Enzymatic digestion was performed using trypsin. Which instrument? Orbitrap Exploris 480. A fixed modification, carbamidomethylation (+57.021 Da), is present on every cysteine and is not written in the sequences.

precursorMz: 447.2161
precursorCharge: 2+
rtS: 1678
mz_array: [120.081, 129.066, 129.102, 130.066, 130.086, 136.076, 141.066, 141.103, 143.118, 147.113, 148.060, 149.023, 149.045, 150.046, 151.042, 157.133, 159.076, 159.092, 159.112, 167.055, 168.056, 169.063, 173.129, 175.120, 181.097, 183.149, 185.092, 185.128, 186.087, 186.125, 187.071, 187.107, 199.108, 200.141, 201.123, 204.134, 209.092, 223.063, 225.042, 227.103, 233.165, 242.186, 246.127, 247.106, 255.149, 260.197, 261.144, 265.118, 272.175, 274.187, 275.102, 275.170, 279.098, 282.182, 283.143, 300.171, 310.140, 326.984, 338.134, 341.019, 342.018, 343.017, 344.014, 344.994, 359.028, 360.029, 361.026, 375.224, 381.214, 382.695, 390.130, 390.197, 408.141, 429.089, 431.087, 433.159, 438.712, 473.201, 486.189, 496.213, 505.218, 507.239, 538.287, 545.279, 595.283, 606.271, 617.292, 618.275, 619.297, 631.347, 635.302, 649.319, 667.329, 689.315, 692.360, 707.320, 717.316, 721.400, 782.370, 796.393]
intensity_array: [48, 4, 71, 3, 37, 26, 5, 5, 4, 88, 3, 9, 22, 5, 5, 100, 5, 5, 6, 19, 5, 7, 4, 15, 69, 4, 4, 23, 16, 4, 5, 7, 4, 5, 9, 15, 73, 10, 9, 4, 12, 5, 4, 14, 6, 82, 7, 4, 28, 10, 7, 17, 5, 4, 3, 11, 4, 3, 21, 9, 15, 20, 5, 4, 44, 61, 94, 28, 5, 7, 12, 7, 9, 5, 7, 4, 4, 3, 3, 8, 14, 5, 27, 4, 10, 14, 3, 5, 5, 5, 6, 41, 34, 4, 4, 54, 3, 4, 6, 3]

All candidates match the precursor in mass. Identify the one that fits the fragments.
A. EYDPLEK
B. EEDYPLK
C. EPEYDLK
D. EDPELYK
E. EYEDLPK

Which one? C, EPEYDLK.

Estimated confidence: high
Explained peaks: 129.102 is y1-H2O, 130.086 is y1-NH3, 136.076 is immonium Y, 147.113 is y1, 199.108 is a2, 209.092 is b2-H2O, 227.103 is b2, 242.186 is y2-H2O, 260.197 is y2, 338.134 is b3-H2O, 375.224 is y3, 382.695 is y6^2+, 390.130 is int. EYD-H2O, 408.141 is int. EYD, 538.287 is y4, 618.275 is int. PEYDL, 649.319 is y5-H2O, 667.329 is y5